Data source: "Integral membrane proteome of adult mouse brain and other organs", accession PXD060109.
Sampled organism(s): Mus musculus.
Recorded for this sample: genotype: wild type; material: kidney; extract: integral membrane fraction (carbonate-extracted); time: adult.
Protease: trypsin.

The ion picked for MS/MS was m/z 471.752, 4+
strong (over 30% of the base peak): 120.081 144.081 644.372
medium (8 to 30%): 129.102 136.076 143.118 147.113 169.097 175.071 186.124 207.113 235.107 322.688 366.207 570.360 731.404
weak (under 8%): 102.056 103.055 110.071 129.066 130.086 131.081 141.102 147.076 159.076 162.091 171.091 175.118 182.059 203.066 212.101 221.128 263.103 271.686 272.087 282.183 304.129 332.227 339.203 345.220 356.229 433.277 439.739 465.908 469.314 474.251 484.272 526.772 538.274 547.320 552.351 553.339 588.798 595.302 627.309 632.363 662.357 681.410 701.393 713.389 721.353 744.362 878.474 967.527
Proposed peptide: [+57.0215]-GLKLTFDSSFSPNTGKK, probability 45%; alternatively GLK[+57.0215]LTFDSSFSPNTGKK, probability 30%
The site of the modification is ambiguous.
Neutral mass: 1882.979 Da
Ion assignments under the best match: 147.113 is y1+, 332.227 is y3+, 433.277 is y4+, 547.320 is y5+, 644.372 is y6+, 322.688 is y6++, 731.404 is y7+, 366.207 is y7++, 878.474 is y8+, 439.739 is y8++, 526.772 is y10++, 356.229 is b3+, 469.314 is b4+, 570.360 is b5+, 129.102 is y1-H2O+, 130.086 is y1-NH3+, 713.389 is y7-H2O+, 474.251 is y9-H2O++, 339.203 is b3-NH3+, 552.351 is b5-H2O+, 553.339 is b5-NH3+, 131.081 is TG-CO internal, 147.076 is SS-CO internal, 159.076 is TG internal, 175.071 is SS internal, 186.124 is GK internal, 203.066 is DS internal, 207.113 is SF-CO internal, 212.101 is PN internal, 235.107 is SF internal, 263.103 is FD internal, 120.081 is immonium F